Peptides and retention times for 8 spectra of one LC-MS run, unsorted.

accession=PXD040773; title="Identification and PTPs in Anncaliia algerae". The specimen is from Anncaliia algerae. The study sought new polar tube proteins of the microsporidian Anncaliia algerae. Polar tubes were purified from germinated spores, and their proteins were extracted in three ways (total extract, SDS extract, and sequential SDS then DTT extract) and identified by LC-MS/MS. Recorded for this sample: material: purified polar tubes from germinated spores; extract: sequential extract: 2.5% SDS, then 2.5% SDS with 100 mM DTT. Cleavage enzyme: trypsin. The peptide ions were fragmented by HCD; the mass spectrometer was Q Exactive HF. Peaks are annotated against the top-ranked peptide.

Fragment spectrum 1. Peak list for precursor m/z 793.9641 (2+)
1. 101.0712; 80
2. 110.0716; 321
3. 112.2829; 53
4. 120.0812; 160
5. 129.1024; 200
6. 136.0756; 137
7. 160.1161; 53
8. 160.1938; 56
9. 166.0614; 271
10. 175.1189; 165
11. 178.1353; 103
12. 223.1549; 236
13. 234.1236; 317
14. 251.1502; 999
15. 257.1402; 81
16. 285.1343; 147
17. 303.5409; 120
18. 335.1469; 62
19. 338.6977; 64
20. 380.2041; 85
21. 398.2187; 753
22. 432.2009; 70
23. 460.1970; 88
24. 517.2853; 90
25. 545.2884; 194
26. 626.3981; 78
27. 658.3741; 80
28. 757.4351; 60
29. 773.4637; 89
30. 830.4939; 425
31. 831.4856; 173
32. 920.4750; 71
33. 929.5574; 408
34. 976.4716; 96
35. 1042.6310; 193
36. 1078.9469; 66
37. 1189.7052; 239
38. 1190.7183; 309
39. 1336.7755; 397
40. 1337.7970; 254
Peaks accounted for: y1 +R (175.1189) | y6 (626.3981) | y7 +F (773.4637) | y8 +G (830.4939) | y9 +V (929.5574) | y10 +I (1042.6310) | y11 +F (1189.7052) | y12 +F (1336.7755) | b2 +LH (251.1502) | b3 +F (398.2187) | b4 +F (545.2884) | b5 +I (658.3741) | b6 +V (757.4351) | b3-H2O (380.2041) | a2 (223.1549) | int. HF-CO (257.1402) | int. HF (285.1343) | int. HFF (432.2009) | Imm-H (110.0716) | Imm-F (120.0812) | y11 iso1 (1190.7183)
Candidates, best first:
1) LHFFIVGFAPLVAR (confidence 0.99)
tR = 39.2 min

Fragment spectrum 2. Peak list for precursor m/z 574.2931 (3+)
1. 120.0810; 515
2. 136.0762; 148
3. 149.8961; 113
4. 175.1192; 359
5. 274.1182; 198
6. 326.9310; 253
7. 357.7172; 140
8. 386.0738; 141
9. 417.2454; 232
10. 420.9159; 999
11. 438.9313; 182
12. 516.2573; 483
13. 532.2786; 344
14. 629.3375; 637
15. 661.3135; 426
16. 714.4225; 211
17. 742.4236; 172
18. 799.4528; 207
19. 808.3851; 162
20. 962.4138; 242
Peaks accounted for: y1 +R (175.1192) | y3 +LE (417.2454) | y4 +D (532.2786) | y5 +E (661.3135) | y6 +F (808.3851) | b4 (516.2573) | b5 +L (629.3375) | b6 +I (742.4236) | b7 +G (799.4528) | y8-NH3 (962.4138) | Imm-F (120.0810)
Candidates, best first:
1) FRPDLIGNFEDLER (confidence 0.99)
tR = 33.8 min

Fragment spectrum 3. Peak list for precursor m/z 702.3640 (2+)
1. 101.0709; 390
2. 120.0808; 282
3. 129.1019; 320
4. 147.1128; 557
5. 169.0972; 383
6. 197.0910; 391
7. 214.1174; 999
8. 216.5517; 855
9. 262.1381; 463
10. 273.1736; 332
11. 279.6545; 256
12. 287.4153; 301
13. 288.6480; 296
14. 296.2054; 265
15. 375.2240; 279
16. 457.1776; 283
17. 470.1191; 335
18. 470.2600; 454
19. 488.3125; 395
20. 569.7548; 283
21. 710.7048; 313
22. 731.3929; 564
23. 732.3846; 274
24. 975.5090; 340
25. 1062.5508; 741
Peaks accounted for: y1 +K (147.1128) | y2 +D (262.1381) | y3 +I (375.2240) | y4 +L (488.3125) | y6 +NE (731.3929) | y8 +MI (975.5090) | y9 +S (1062.5508) | b2 +VN (214.1174) | y1-H2O (129.1019) | b2-NH3 (197.0910) | int. INEL (470.2600) | Imm-Q (101.0709)
Candidates, best first:
1) VNQSMINELIDK (confidence 0.99)
tR = 28.1 min

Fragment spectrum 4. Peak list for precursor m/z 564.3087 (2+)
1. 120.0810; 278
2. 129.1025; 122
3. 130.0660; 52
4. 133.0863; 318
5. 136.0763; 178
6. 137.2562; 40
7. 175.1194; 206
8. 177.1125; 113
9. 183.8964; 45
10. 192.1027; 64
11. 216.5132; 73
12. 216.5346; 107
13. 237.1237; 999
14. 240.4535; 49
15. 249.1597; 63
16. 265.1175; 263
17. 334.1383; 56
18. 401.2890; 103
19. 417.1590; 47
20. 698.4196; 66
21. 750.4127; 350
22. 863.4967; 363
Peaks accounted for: y1 +R (175.1194) | y3 +II (401.2890) | y6 +SFD (750.4127) | y7 +I (863.4967) | b2 +TY (265.1175) | a2 (237.1237) | Imm-F (120.0810) | Imm-Y (136.0763)
Candidates, best first:
1) TYISFDIIR (confidence 0.99)
tR = 33.2 min

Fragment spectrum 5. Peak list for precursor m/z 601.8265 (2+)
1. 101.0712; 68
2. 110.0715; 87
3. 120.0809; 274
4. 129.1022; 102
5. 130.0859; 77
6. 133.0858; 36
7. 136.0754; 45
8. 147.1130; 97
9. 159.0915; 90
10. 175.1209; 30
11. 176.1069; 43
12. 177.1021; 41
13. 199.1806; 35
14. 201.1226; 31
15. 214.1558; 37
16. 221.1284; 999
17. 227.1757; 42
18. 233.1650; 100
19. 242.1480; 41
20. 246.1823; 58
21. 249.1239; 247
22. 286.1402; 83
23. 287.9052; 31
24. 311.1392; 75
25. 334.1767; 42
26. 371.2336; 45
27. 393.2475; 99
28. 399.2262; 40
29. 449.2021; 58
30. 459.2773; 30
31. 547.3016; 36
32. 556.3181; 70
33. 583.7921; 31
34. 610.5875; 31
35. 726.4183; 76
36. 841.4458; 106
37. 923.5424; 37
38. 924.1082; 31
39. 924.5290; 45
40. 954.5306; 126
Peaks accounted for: y1 +K (147.1130) | y2 +V (246.1823) | y3 +F (393.2475) | y4 +Y (556.3181) | y6 +GI (726.4183) | y7 +D (841.4458) | y8 +L (954.5306) | b2 +TF (249.1239) | y1-H2O (129.1022) | y1-NH3 (130.0859) | a2 (221.1284) | int. LDG (286.1402) | int. YF (311.1392) | int. GIY (334.1767) | int. LDGI (399.2262) | int. DGIY (449.2021) | Imm-F (120.0809) | Imm-Y (136.0754)
Candidates, best first:
1) TFLDGIYFVK (confidence 0.99)
tR = 38.1 min

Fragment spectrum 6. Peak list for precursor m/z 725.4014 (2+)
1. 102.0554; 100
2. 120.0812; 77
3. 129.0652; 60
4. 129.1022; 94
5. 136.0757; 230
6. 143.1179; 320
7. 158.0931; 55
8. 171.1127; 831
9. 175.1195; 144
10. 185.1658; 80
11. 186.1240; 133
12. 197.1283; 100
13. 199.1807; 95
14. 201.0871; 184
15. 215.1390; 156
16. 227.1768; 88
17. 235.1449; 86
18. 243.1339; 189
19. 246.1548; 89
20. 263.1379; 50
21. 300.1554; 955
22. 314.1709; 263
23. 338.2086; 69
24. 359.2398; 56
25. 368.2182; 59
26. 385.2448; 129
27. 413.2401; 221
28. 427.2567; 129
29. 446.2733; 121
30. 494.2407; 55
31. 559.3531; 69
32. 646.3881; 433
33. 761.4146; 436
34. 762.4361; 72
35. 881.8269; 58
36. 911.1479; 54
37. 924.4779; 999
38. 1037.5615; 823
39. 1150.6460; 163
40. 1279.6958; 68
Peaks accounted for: y1 +R (175.1195) | y2 +A (246.1548) | y3 +I (359.2398) | y4 +S (446.2733) | y5 +I (559.3531) | y6 +S (646.3881) | y7 +D (761.4146) | y8 +Y (924.4779) | y9 +L (1037.5615) | y10 +I (1150.6460) | y11 +E (1279.6958) | b2 +VA (171.1127) | b3 +E (300.1554) | b4 +I (413.2401) | y1-NH3 (158.0931) | a2 (143.1179) | a4 (385.2448) | int. IL-CO (199.1807) | int. AE (201.0871) | int. EI-CO (215.1390) | int. IL (227.1768) | int. EI (243.1339) | int. AEI (314.1709) | int. AEIL (427.2567) | Imm-E (102.0554) | Imm-Y (136.0757)
Candidates, best first:
1) VAEILYDSISIAR (confidence 0.99)
tR = 34.2 min

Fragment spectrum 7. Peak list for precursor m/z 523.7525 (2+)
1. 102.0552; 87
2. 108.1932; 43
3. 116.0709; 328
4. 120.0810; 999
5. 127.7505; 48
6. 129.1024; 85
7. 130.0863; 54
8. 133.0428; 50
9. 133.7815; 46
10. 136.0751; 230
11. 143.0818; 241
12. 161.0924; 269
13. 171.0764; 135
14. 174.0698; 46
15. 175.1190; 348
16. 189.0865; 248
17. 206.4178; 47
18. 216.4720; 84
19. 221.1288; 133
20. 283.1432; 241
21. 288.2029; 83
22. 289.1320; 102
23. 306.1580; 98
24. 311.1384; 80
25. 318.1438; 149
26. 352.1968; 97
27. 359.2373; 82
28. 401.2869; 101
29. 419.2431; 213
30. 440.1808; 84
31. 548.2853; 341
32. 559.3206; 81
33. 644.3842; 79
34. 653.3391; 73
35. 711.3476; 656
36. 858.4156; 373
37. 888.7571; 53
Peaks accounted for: y1 +R (175.1190) | y2 +M (306.1580) | y3 +I (419.2431) | y4 +E (548.2853) | y5 +Y (711.3476) | y6 +F (858.4156) | b2 +ST (189.0865) | y2-NH3 (289.1320) | b2-H2O (171.0764) | b3-H2O (318.1438) | a2 (161.0924) | int. FY-CO (283.1432) | int. FY (311.1384) | int. FYE (440.1808) | Imm-E (102.0552) | Imm-F (120.0810) | Imm-Y (136.0751)
Candidates, best first:
1) STFYEIMR (confidence 0.99)
tR = 25.2 min

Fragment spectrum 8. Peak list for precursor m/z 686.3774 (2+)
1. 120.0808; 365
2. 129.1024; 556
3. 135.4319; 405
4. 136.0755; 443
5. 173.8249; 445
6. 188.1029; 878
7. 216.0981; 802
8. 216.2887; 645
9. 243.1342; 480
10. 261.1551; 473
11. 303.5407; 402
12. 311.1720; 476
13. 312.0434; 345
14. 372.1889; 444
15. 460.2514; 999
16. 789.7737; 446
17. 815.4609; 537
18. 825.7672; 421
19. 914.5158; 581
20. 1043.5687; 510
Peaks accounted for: y2 +NK (261.1551) | y4 +AQ (460.2514) | y7 +IEL (815.4609) | y8 +V (914.5158) | y9 +E (1043.5687) | b2 +NT (216.0981) | y1-H2O (129.1024) | y3-NH3 (372.1889) | b3-H2O (311.1720) | a2 (188.1029) | int. LE (243.1342)
Candidates, best first:
1) NTLEVIELAQNK (confidence 0.99)
tR = 27.7 min